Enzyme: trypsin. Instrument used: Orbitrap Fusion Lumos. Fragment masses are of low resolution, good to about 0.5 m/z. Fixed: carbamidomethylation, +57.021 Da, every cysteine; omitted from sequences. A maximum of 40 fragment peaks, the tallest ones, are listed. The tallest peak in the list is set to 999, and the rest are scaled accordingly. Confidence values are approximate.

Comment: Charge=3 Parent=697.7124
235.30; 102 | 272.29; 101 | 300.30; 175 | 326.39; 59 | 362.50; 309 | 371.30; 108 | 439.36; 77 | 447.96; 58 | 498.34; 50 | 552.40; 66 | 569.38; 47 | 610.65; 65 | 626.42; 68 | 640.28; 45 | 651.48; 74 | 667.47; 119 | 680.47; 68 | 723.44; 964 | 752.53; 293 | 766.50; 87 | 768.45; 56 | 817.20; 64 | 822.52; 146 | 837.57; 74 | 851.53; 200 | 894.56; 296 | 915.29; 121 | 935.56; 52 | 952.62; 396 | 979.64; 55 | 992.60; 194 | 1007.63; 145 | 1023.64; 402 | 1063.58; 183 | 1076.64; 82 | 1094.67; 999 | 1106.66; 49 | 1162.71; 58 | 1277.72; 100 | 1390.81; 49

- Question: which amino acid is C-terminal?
  Arginine [R].

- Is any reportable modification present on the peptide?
  No modification to report.

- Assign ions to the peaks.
  498.34 = y4 | 569.38 = y5 | 723.44 = y7 | 362.50 = y7^2 | 822.52 = y8 | 935.56 = y9 | 992.60 = y10 | 1063.58 = y11 | 1162.71 = y12 | 1277.72 = y13 | 1390.81 = y14 | 752.53 = y15^2 | 817.20 = y16^2 | 915.29 = y18^2 | 610.65 = y18^3 | 552.40 = y5-NH3 | 235.30 = a2

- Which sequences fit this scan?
  - YVPVELLDVAGLVPGAHEGR, 0.99